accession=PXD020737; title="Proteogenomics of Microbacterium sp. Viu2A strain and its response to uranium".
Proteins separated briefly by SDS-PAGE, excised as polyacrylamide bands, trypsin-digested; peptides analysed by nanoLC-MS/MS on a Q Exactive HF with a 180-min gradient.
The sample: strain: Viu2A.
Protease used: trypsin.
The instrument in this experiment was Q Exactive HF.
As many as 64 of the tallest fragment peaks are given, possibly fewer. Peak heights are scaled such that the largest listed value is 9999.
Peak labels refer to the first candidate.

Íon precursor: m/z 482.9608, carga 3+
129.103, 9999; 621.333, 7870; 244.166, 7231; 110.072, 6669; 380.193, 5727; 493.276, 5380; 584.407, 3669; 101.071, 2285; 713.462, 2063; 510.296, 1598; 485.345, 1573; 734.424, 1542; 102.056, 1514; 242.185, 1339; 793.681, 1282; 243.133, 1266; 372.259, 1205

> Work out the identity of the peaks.
- y2, 244.166
- y3, 372.259
- y4, 485.345
- y5, 584.407
- y6, 713.462
- b3, 380.193
- b4, 493.276
- b5, 621.333
- b6, 734.424
- y1-H2O, 129.103
- LK internal, 242.185
- EI internal, 243.133
- imm. Q, 101.071
- imm. E, 102.056
- imm. H, 110.072

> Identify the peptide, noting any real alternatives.
HEILQLEVLKPK
Match confidence: 99%

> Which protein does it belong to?
Fe-S cluster assembly ATPase SufC (sufC, A0ACD4BAN6, Microbacterium maritypicum), residues 156 to 167.

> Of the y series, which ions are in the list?
y2, y3, y4, y5 and y6.

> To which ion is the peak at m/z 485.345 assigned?
The ion y4 gives the peak at m/z 485.345; it corresponds to the last 4 residues (LKPK), charge 1+.

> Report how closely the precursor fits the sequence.
The error is 0.0 ppm relative to the theoretical m/z of 482.9608.